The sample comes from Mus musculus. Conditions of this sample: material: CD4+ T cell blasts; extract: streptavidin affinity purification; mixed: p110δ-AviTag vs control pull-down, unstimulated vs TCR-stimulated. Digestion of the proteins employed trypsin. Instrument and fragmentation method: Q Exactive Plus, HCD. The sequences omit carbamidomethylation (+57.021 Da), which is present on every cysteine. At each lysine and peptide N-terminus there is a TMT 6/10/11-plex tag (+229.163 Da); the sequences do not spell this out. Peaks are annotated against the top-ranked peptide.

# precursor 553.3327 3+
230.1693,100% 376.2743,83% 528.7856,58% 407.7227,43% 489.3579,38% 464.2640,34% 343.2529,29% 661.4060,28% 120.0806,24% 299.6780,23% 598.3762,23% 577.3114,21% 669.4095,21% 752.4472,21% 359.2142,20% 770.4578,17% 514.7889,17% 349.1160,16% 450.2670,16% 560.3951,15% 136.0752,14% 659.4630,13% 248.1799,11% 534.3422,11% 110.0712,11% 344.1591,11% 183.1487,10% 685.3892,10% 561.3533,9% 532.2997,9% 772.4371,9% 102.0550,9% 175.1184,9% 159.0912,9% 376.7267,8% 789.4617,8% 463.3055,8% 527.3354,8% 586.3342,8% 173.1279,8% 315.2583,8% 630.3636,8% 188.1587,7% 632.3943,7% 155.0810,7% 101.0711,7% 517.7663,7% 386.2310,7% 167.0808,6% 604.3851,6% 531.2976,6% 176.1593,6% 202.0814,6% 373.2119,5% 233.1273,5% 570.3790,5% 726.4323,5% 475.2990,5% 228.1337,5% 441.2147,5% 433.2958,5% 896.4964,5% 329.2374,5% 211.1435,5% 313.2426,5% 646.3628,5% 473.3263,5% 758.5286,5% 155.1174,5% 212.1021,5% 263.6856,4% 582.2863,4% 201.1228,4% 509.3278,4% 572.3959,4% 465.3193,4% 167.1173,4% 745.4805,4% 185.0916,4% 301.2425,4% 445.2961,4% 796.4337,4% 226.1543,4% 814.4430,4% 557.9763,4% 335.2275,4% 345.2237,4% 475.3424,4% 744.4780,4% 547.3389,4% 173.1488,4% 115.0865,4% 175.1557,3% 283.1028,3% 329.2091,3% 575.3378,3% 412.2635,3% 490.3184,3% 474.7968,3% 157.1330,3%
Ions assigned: 376.2743 (y1), 489.3579 (y2), 604.3851 (y3), 661.4060 (y4), 789.4617 (y5), 343.2529 (b1), 527.3354 (b3), 598.3762 (b4), 669.4095 (b5), 770.4578 (b6), 772.4371 (y5-NH3), 386.2310 (y5-H2O²⁺), 509.3278 (b3-H2O), 752.4472 (b6-H2O), 315.2583 (a1), 570.3790 (a4), 101.0711 (immonium Q), 230.1693 (whole tag)
Peptide: LPSAATVQGDLK (0.99)
Modified residues: only the fixed ones | Chemical formula: C68[13C]8H130N16[15N]2O22 | Precursor mass error: -3.2 ppm | Intensity explained: 37% | Cleavages seen: 10 of 11 | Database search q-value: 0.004 | Taxon: Mus musculus | Neutral mass: 1656.976 Da | Order not fixed by the main ion series: P2-S3